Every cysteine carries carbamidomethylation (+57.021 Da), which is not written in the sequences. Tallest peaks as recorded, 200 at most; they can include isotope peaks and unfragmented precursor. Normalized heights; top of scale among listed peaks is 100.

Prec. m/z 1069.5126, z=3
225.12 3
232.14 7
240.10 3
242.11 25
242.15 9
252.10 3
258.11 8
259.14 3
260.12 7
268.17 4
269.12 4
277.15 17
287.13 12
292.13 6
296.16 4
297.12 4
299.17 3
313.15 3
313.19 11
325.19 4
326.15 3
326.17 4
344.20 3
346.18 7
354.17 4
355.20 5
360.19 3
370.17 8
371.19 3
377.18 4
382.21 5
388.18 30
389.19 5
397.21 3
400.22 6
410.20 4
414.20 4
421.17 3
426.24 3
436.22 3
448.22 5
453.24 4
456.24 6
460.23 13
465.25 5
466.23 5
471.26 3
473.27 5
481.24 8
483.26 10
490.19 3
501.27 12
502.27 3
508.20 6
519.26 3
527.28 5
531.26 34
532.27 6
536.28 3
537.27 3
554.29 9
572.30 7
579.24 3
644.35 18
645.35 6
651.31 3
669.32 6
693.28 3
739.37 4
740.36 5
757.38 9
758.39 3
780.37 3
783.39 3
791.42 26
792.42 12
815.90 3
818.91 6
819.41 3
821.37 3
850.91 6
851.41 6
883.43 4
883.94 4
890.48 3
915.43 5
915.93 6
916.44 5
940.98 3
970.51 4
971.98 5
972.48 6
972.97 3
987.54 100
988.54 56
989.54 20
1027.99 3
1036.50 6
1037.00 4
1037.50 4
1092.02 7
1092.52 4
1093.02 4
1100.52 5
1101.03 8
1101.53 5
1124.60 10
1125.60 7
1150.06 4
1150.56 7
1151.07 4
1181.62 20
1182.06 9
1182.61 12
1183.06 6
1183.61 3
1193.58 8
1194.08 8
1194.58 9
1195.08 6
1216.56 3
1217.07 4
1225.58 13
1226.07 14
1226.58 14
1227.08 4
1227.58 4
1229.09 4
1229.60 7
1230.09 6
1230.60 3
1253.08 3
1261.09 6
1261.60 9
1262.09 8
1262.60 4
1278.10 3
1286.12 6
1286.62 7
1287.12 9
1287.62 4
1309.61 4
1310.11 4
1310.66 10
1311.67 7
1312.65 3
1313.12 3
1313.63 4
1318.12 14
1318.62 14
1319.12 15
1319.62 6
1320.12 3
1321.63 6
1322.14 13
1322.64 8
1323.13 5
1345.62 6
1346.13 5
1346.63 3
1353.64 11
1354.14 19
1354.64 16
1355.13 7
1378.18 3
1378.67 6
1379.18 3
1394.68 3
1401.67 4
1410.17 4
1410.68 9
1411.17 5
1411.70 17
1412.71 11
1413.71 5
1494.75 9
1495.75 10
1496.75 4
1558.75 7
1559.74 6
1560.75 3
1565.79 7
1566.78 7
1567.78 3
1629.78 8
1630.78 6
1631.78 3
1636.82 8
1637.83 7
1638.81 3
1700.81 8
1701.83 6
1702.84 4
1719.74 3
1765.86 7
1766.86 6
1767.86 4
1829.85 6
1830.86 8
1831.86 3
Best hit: TSAQLANASYQEIEAAM(ox)TEGHPVFIANNGR (very high, 99%)
PTMs: oxidation on M17 | Formula: C136H212N40O48S | Calculated mass: 3205.5098 Da | Bonds covered: 26 of 29 | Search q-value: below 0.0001 | Protein's organism: Aliivibrio salmonicida | Neutral mass: 3205.516 Da | Stretches of unproven order: T1-A3, G29-R30
Fragment matches: 232.14 is y2, 240.10 is internal QE-H2O, 242.11 is b3-H2O, 242.15 is internal QL, 258.11 is internal QE, 260.12 is b3, 269.12 is internal SAQ-H2O, 287.13 is internal SAQ, 292.13 is internal YQ, 299.17 is internal LAN, 313.19 is internal AQL, 344.20 is internal PVF, 346.18 is y3, 360.19 is a4, 370.17 is b4-H2O, 371.19 is internal QEI, 388.18 is b4, 389.19 is b4 M+1, 400.22 is internal SAQL, 421.17 is internal YQE, 460.23 is y4, 473.27 is a5, 483.26 is b5-H2O, 501.27 is b5, 502.27 is b5 M+1, 508.20 is internal SYQE, 531.26 is y5, 532.27 is y5 M+1, 554.29 is b6-H2O, 572.30 is b6, 644.35 is y6, 645.35 is y6 M+1, 669.32 is b7-NH3, 739.37 is b8-H2O, 740.36 is b8-NH3, 757.38 is b8, 758.39 is b8 M+1, 791.42 is y7, 792.42 is y7 M+1, 818.91 is y16-CH4SO++, 819.41 is y16-CH4SO++ M+1, 850.91 is y16++, 851.41 is y16++ M+1, 883.43 is y17-CH4SO++, 883.94 is y17-CH4SO++ M+1, 890.48 is y8, 915.43 is y17++, 915.93 is y17++ M+1, 916.44 is y17++ M+2, 970.51 is y9-NH3, 971.98 is y18++, 972.48 is y18++ M+1, 972.97 is y18++ M+2, 987.54 is y9, 988.54 is y9 M+1, 989.54 is y9 M+2, 1027.99 is y19-NH3++, 1036.50 is y19++, 1037.00 is y19++ M+1, 1037.50 is y19++ M+2, 1092.02 is y20-NH3++, 1092.52 is y20-NH3++ M+1, 1093.02 is y20-NH3++ M+2, 1100.52 is y20++, 1101.03 is y20++ M+1, 1101.53 is y20++ M+2, 1124.60 is y10, 1125.60 is y10 M+1, 1150.06 is y21-CH4SO++, 1150.56 is y21-CH4SO++ M+1, 1151.07 is y21-CH4SO++ M+2, 1181.62 is y11, 1182.06 is y21++, 1182.61 is y11 M+1, 1183.61 is y11 M+2, 1193.58 is y22-CH4SO++, 1194.08 is y22-CH4SO++ M+1, 1194.58 is y22-CH4SO++ M+2, 1195.08 is y22-CH4SO++ M+3, 1216.56 is y22-H2O++, 1217.07 is y22-H2O++ M+1, 1225.58 is y22++, 1226.07 is y22++ M+1, 1226.58 is y22++ M+2, 1227.08 is y22++ M+3, 1229.09 is y23-CH4SO++, 1229.60 is y23-CH4SO++ M+1, 1230.09 is y23-CH4SO++ M+2, 1230.60 is y23-CH4SO++ M+3, 1261.09 is y23++, 1261.60 is y23++ M+1, 1262.09 is y23++ M+2, 1262.60 is y23++ M+3, 1286.12 is y24-CH4SO++, 1286.62 is y24-CH4SO++ M+1, 1287.12 is y24-CH4SO++ M+2, 1287.62 is y24-CH4SO++ M+3, 1309.61 is y24-NH3++, 1310.11 is y24-NH3++ M+1, 1310.66 is y12, 1311.67 is y12 M+1, 1318.12 is y24++, 1318.62 is y24++ M+1, 1319.12 is y24++ M+2, 1319.62 is y24++ M+3, 1321.63 is y25-CH4SO++, 1322.14 is y25-CH4SO++ M+1, 1322.64 is y25-CH4SO++ M+2, 1323.13 is y25-CH4SO++ M+3, 1353.64 is y25++, 1354.14 is y25++ M+1, 1354.64 is y25++ M+2, 1355.13 is y25++ M+3, 1378.18 is y26-CH4SO++, 1378.67 is y26-CH4SO++ M+1, 1379.18 is y26-CH4SO++ M+2, 1394.68 is y13-NH3, 1401.67 is y26-NH3++, 1410.17 is y26++, 1410.68 is y26++ M+1, 1411.17 is y26++ M+2, 1411.70 is y13, 1412.71 is y13 M+1, 1413.71 is y13 M+2, 1494.75 is y14-CH4SO, 1495.75 is y14-CH4SO M+1, 1496.75 is y14-CH4SO M+2, 1558.75 is y14, 1559.74 is y14 M+1, 1560.75 is y14 M+2, 1565.79 is y15-CH4SO, 1566.78 is y15-CH4SO M+1, 1567.78 is y15-CH4SO M+2, 1629.78 is y15, 1630.78 is y15 M+1, 1631.78 is y15 M+2, 1636.82 is y16-CH4SO, 1637.83 is y16-CH4SO M+1, 1700.81 is y16, 1701.83 is y16 M+1, 1702.84 is y16 M+2, 1765.86 is y17-CH4SO, 1766.86 is y17-CH4SO M+1, 1767.86 is y17-CH4SO M+2, 1829.85 is y17, 1830.86 is y17 M+1, 1831.86 is y17 M+2

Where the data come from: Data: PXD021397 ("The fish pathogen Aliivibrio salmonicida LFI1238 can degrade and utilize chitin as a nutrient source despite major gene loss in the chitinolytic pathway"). The sample material stems from Aliivibrio salmonicida LFI1238. Experimental condition: strain: LFI1238; medium: minimal medium with 1% beta-chitin as sole carbon source; time: mid-exponential phase. The protein sample was treated with trypsin for digestion. Peptides were fragmented with HCD and the spectra were recorded on Q Exactive.